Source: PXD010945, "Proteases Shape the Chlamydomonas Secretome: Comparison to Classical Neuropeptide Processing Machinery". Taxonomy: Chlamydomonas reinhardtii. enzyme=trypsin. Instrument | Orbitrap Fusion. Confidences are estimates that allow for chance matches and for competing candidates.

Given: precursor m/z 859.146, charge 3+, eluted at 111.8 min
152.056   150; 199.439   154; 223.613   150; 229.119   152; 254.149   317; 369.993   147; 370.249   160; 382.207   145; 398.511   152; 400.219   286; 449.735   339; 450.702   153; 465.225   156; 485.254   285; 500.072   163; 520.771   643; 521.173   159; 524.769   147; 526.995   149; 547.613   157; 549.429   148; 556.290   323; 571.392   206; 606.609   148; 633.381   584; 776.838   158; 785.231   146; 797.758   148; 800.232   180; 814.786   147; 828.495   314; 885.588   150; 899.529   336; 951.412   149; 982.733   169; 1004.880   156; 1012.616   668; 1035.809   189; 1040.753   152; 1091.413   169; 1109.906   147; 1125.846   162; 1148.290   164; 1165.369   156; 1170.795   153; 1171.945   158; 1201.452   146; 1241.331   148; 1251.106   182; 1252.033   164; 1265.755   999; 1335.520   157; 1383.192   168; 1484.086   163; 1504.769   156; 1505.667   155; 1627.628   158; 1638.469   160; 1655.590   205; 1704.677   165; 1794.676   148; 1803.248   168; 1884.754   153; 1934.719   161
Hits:
1. VASAATSPAAAAAAAQPGVIAAADVALLR | possible
Ion assignments:
y13 1265.755
y10 1012.616
y13++ 633.381
y9 899.529
int. PGV 254.149
y8 828.495
b5 400.219
y5 571.392
b5-H2O 382.207